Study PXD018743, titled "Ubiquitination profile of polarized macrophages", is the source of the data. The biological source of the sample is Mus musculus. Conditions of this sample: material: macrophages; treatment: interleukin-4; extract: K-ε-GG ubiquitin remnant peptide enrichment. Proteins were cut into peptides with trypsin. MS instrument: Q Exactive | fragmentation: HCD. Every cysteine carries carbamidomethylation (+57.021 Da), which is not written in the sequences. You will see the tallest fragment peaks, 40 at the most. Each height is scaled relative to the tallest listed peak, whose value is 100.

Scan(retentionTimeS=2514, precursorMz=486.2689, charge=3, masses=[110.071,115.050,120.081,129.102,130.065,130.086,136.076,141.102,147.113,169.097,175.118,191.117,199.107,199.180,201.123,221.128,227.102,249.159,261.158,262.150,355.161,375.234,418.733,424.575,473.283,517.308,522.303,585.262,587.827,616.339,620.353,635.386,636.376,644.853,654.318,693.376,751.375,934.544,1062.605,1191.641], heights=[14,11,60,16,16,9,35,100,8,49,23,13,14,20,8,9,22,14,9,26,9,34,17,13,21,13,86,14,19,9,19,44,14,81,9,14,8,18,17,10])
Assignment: APPEQGK(gg)IFISR
Certainty: 0.99
Molecular formula: C65H105N19O19; Calculated monoisotopic mass: 1455.7834 Da; Precursor mass error: +1.0 ppm; Intensity explained: 68%; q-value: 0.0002; Source protein: Sterol O-acyltransferase 1 (Soat1, Q61263); Residues: 104-115; Taxon: Mus musculus
Interpreted peaks:
| m/z | ion |
|---|---|
| 120.081 | Imm-F |
| 141.102 | a2 |
| 169.097 | b2 |
| 175.118 | y1 |
| 199.107 | internal-PE-CO |
| 201.123 | internal-IS |
| 227.102 | internal-PE |
| 261.158 | internal-IF |
| 262.150 | y2 |
| 355.161 | internal-PEQ |
| 375.234 | y3 |
| 522.303 | y4 |
| 635.386 | y5 |
| 644.853 | y10^2 |
| 654.318 | internal-PEQGK(gg) |
| 693.376 | y11^2 |
| 751.375 | internal-PPEQGK(gg) |
| 934.544 | y7 |
| 1062.605 | y8 |
| 1191.641 | y9 |